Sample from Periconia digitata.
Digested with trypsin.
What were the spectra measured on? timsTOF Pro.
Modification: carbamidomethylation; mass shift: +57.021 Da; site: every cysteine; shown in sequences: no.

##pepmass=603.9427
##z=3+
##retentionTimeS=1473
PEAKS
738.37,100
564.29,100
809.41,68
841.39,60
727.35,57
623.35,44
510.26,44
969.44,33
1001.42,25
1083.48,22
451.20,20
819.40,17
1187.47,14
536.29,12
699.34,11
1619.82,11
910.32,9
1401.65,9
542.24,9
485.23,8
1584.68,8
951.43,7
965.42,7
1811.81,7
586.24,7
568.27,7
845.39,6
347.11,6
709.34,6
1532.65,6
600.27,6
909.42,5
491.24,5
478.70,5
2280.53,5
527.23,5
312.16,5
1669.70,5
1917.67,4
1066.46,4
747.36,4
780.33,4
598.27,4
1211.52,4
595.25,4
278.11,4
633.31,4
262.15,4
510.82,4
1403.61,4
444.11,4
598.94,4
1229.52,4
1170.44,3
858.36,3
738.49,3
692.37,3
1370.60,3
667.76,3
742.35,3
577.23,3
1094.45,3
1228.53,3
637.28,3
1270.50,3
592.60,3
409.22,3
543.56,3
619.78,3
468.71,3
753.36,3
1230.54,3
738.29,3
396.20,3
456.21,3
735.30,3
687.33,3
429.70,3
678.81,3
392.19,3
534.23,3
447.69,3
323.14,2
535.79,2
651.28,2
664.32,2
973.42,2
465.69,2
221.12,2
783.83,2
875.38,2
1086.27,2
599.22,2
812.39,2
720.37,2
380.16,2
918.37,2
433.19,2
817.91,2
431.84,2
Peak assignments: y2+ +SR 262.15, y3+ +F 409.22, y4+ +T 510.26, y5+ +L 623.35, y6+ +D 738.37, y7+ +A 809.41, y8+ +C 969.44, y8++ 485.23, y9+ +N 1083.48, y9++ 542.24, b4+ 323.14, b5+ +G 380.16, b6+ +A 451.20, b7+ +L 564.29, b8+ +Y 727.35, b9+ +N 841.39, b10+ +C 1001.42, b12+ +AD 1187.47, y3-NH3+ 392.19, y6-H2O+ 720.37, y7-H2O++ 396.20, y8-H2O+ 951.43, y9-NH3+ 1066.46, y10-H2O+ 1228.53, y10-NH3+ 1229.52, b6-H2O+ 433.19, b8-H2O+ 709.34, b12-NH3+ 1170.44, a7+ 536.29, a10+ 973.42, precursor-NH3+++ 598.27
Possible peptides:
  AHGGGALYNCADLTFSR [confident, 99%]
Modifications: only the fixed ones
Monoisotopic mass: 1808.8264 Da
Matched intensity: 69%
Bonds covered: 12 of 16
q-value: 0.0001
From protein: Copper acquisition factor BIM1-like domain-containing protein (PDIGIT_LOCUS4944, A0A9W4XNT1)
Residues: 145-161
Species: Periconia digitata
Observed mass: 1808.806 Da